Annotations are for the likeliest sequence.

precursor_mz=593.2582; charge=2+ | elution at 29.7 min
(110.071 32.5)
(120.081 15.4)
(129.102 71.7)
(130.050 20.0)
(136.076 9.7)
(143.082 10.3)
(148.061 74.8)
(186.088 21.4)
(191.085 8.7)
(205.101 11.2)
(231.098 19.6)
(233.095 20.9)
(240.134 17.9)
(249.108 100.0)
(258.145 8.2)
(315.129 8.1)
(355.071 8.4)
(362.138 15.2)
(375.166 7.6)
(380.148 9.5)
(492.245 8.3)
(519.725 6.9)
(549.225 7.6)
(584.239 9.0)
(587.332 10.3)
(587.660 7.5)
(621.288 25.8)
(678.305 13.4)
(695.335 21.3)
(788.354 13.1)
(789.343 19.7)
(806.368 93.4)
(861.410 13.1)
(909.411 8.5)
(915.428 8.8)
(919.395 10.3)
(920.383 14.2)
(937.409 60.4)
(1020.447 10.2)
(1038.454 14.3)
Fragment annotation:
249.108 → y2
806.368 → b7
148.061 → y1
937.409 → b8
621.288 → b5
186.088 → int GQ
233.095 → int MT
130.050 → y1-H2O
789.343 → b7-NH3
231.098 → y2-H2O
240.134 → b2-H2O
120.081 → imm F
362.138 → y3-H2O
1038.454 → b9
920.383 → b8-NH3
678.305 → b6
788.354 → b7-H2O
205.101 → int MT-CO
919.395 → b8-H2O
1020.447 → b9-H2O
380.148 → y3
909.411 → a8
492.245 → b4
258.145 → b2
315.129 → int EGQ
Leading candidate: KESFEGQMTE (99%)
Calculated monoisotopic mass: 1184.5020 Da | Mass error: -0.1 ppm | Matched intensity: 73% | Backbone bonds with an ion: 7 of 9 | Species: Homo sapiens | Measured neutral mass: 1184.502 Da

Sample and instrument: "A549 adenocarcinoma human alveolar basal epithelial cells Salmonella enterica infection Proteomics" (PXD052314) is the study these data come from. Species in the dataset: Escherichia coli and Homo sapiens. Sample conditions: strain: A549; material: cells. Was there a digestion step? No, the peptides were measured without protease treatment. Fragmentation: HCD; instrument: Orbitrap Exploris 480.